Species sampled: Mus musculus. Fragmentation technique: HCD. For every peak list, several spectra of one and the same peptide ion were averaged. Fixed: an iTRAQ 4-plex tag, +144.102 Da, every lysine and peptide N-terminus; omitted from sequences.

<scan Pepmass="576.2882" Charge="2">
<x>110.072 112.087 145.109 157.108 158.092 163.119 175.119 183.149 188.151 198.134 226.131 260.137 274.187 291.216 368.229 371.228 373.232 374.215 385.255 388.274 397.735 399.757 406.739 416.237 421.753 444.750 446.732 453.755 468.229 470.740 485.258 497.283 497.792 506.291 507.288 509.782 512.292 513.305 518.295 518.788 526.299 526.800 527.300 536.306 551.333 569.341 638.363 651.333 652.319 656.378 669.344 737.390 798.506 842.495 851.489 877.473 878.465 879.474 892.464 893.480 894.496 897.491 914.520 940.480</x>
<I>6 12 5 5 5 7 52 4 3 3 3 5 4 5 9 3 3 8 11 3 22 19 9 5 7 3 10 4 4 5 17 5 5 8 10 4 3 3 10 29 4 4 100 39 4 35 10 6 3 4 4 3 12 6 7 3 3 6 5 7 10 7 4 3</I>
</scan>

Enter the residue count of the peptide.
Its length is 8 residues.

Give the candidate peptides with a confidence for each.
#1 DRS(ph)PSPLR - 98%

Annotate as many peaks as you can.
112.087: imm(R-NH3) | 145.109: intact tag | 157.108: y1-H2O | 158.092: y1-NH3 | 175.119: y1 | 260.137: b1 | 368.229: y3-NH3 | 385.255: y3 | 397.735: y7-H3PO4++ | 416.237: b2 | 485.258: b3-H3PO4 | 527.300: precursor-H3PO4++ | 551.333: y5-H2O | 569.341: y5 | 638.363: y6-H3PO4 | 669.344: b5-H3PO4 | 879.474: b7-H3PO4